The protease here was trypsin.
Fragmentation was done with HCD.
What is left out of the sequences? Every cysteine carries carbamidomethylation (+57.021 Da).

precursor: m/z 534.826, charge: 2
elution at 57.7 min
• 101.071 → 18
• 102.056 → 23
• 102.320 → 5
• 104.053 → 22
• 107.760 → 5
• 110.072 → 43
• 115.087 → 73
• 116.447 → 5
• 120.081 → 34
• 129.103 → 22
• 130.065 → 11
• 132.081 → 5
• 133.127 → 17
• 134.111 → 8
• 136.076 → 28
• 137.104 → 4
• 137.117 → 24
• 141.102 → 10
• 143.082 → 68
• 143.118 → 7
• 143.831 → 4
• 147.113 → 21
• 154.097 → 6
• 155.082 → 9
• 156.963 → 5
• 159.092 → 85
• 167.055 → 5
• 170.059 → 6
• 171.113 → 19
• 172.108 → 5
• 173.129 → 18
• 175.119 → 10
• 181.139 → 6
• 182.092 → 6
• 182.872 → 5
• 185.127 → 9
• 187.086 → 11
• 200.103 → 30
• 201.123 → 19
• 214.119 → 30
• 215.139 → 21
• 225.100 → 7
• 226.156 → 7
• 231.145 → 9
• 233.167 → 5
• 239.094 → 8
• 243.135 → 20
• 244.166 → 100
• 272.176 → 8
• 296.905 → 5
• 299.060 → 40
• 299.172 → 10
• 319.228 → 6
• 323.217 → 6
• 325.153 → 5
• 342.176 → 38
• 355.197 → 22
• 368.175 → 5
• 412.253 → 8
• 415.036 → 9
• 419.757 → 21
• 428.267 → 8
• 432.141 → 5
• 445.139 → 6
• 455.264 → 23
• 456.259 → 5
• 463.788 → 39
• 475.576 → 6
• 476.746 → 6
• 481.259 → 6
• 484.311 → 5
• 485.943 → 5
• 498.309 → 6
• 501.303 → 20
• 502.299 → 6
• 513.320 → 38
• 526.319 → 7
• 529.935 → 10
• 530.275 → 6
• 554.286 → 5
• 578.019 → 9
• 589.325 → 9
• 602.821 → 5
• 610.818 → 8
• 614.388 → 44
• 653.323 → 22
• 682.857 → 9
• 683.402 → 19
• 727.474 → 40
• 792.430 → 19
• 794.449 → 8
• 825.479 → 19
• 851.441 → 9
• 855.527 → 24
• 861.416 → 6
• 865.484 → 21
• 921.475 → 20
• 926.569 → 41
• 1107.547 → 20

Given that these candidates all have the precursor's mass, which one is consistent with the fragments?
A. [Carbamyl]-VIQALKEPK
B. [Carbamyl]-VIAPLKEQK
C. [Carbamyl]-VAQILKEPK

C - [Carbamyl]-VAQILKEPK.

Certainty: 99%
Peaks accounted for: 244.17 (y2) | 115.09 (a1) | 143.08 (b1) | 614.39 (y5) | 926.57 (y8) | 727.47 (y6) | 463.79 (y8^2) | 342.18 (b3) | 214.12 (b2) | 855.53 (y7) | 455.26 (b4) | 102.06 (imm(E)) | 355.20 (y3-H2O) | 129.10 (y1-H2O) | 147.11 (y1) | 419.76 (y7-NH3^2) | 501.30 (y4) | 825.48 (b7) | 101.07 (imm(Q)) | 428.27 (y7^2) | 226.16 (y2-H2O) | 484.31 (internal ILKE) | 325.15 (b3-NH3)